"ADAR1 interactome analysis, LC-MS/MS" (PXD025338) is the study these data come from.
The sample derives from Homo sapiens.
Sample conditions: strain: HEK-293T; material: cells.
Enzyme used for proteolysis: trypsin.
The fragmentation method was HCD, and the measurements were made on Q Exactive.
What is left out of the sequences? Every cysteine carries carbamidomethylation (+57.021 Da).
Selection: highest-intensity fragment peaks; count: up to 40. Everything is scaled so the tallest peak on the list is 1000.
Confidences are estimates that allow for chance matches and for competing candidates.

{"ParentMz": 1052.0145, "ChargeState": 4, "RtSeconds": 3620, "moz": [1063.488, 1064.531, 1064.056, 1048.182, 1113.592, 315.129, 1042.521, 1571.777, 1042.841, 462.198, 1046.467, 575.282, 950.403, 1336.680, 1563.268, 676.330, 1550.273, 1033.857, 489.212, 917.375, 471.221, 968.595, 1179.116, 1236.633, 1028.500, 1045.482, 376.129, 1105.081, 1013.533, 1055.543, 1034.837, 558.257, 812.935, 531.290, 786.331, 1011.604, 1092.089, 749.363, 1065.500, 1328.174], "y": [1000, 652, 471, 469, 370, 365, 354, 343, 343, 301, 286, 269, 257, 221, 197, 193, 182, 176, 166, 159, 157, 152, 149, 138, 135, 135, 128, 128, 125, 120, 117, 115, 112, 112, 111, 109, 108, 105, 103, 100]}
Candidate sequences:
  NAEFLTCNIPTSNASNNMVTTEK[+43.0058]VENGQEPVIKLENR, probability 0.35
Precursor neutral mass: 4204.029 Da
Marked peaks: 315.129 (b(3)), 376.129 (internal TCN), 462.198 (b(4)), 471.221 (internal PTSNA), 489.212 (internal LTCN), 531.290 (y(4)), 558.257 (b(5)-17), 575.282 (b(5)), 676.330 (b(6)), 812.935 (y(14)^2+), 950.403 (b(8)), 968.595 (y(8)), 1013.533 (y(17)^2+), 1045.482 (b(9)-18), 1046.467 (b(9)-17), 1048.182 (y(28)^3+), 1055.543 (y(18)-17^2+), 1063.488 (b(9)), 1064.056 (y(18)^2+), 1105.081 (y(19)-17^2+), 1113.592 (y(19)^2+), 1179.116 (y(20)^2+), 1336.680 (y(23)^2+), 1563.268 (y(28)-17^2+), 1571.777 (y(28)^2+)